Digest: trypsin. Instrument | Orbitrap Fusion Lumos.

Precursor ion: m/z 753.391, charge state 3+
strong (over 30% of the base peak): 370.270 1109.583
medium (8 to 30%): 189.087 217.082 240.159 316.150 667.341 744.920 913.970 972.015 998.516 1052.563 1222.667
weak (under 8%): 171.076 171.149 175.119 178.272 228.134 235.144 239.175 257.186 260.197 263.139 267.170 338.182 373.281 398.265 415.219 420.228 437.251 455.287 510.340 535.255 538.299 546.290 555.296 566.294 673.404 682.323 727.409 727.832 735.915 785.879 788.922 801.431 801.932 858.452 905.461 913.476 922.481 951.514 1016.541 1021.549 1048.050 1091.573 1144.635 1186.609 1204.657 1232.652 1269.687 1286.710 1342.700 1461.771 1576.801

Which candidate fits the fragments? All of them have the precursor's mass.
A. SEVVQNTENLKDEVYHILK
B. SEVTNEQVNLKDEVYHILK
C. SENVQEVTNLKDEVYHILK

Pick A, SEVVQNTENLKDEVYHILK. Ion matches (b and y): 14 for A, 11 for B and 8 for C.

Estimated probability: 99%
Fragment assignments:
217.08  b2
316.15  b3
972.02  y16^2
189.09  a2
913.97  y15-17^2
922.48  y15^2
858.45  y14^2
1021.55  y17^2
260.20  y2
1016.54  y8
1144.64  y9
510.34  y4
913.48  y15-18^2
801.93  y13^2 M+1
373.28  y3
673.40  y5
415.22  b4
801.43  y13^2